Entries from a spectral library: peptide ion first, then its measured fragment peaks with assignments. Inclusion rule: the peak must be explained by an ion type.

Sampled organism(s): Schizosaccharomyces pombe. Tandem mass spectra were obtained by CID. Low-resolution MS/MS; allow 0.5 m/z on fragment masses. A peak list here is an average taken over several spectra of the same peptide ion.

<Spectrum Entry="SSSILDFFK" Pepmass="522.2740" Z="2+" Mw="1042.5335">
<masses>513.20 669.40 869.40 556.30 670.40 782.50 488.30 870.50 435.40 603.30 244.10 783.60</masses>
<heights>999 588 486 255 134 133 102 98 60 59 57 52</heights>
<label>"p-H2O++" "y5+" "y7+" "y4+" "y5+ isotope" "y6+" "b5+" "y7+ isotope" "y7++" "b6+" "b3-H2O+" "y6+ isotope"</label>
</Spectrum>
Chance of being right: 0.99

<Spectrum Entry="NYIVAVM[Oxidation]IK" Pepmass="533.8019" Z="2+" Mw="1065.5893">
<masses>676.40 789.50 391.20 525.00 577.50 278.10 250.10 490.30 677.50 407.30 561.40 660.30</masses>
<heights>999 778 603 372 325 210 176 158 125 94 59 59</heights>
<label>"y6+" "y7+" "b3+" "p-H2O++" "y5+" "b2+" "a2+" "b4+" "y6+ isotope" "y3+" "b5+" "b6+"</label>
</Spectrum>
Chance of being right: 0.99